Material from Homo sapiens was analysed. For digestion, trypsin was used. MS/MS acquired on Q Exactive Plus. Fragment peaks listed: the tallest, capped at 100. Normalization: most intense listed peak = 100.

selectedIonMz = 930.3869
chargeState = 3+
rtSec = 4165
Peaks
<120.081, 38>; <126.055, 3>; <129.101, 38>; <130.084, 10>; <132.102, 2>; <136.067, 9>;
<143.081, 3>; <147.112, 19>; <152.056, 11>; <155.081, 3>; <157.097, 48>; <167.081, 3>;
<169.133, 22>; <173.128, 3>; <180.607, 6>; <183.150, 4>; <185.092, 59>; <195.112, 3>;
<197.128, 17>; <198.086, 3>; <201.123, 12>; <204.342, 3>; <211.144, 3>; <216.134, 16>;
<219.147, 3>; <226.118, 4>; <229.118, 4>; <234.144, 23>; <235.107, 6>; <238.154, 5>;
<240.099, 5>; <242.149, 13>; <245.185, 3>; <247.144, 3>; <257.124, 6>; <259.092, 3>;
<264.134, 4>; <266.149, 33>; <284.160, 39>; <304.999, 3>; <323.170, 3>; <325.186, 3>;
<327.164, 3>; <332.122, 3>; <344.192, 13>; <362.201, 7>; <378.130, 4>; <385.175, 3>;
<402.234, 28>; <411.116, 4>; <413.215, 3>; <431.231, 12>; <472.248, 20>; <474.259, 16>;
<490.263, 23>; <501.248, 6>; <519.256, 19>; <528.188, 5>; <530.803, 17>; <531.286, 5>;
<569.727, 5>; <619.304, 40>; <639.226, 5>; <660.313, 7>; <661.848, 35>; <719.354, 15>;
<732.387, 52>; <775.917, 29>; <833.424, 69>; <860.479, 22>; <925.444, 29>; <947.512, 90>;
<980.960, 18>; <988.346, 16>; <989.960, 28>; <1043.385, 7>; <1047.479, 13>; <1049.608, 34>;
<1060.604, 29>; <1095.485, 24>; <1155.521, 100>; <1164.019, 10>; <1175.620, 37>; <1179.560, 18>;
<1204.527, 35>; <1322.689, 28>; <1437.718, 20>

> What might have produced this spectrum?
SPVFS[Phospho]DEDS[Phospho]DLDFDISKLEQQSK (confidence 99%)

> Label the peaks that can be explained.
947.512: y8, 833.424: y14^2+, 185.092: b2, 732.387: y6, 157.097: a2, 619.304: y5, 284.160: b3, 120.081: Imm-F, 129.101: y1-H2O, 1175.620: y10, 661.848: y11^2+, 1204.527: y20-H3PO4^2+, 266.149: b3-H2O, 925.444: y16-H3PO4^2+, 1060.604: y9, 989.960: y17-H3PO4^2+, 1322.689: y11, 234.144: y2, 490.263: y4, 169.133: PV-CO internal, 860.479: y7, 472.248: y4-H2O, 1437.718: y12, 147.112: y1, 530.803: y9^2+, 197.128: PV internal, 216.134: y2-H2O, 474.259: y8^2+, 719.354: y12^2+, 344.192: y3-H2O, 1047.479: y18-H3PO4^2+, 431.231: b4, 201.123: IS internal, 130.084: y1-NH3, 362.201: y3, 257.124: QQ internal, 229.118: DL internal, 378.130: DFD internal, 413.215: b4-H2O, 173.128: IS-CO internal, 219.147: VF-CO internal, 247.144: VF internal, 167.081: b2-H2O

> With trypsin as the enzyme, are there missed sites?
Yes, 1: after K17.

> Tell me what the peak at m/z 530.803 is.
At m/z 530.803: y9^2+, corresponding to the last 9 residues (ISKLEQQSK), charge 2+.